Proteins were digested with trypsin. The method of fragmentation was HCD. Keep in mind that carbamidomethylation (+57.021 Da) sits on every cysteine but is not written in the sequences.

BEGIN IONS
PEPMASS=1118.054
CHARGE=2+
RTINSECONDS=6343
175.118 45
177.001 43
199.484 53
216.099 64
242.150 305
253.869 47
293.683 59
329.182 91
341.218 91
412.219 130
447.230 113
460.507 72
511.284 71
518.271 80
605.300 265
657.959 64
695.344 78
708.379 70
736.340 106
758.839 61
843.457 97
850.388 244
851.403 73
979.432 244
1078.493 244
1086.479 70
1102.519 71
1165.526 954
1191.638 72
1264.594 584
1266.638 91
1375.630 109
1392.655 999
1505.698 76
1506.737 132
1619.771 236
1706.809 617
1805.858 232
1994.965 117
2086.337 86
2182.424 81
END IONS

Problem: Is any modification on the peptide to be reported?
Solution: No modifications to list.

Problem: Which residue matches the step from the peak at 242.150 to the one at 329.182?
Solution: The gap equals 87.032 and corresponds to serine (S), which has a residue mass of 87.032.

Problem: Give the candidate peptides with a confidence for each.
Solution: LQSTVSNIQVSVENMSAANSR (confidence 99%)

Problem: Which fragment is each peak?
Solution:
175.118,y1
447.230,y4
518.271,y5
605.300,y6
736.340,y7
850.388,y8
979.432,y9
1078.493,y10
1165.526,y11
1264.594,y12
1392.655,y13
1619.771,y15
1706.809,y16
242.150,b2
329.182,b3
843.457,b8
1375.630,y13-NH3
412.219,b4-H2O
511.284,b5-H2O
216.099,int(QS)
341.218,int(IQV)

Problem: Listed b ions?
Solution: b2, b3 and b8.

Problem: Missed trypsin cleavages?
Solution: No, none.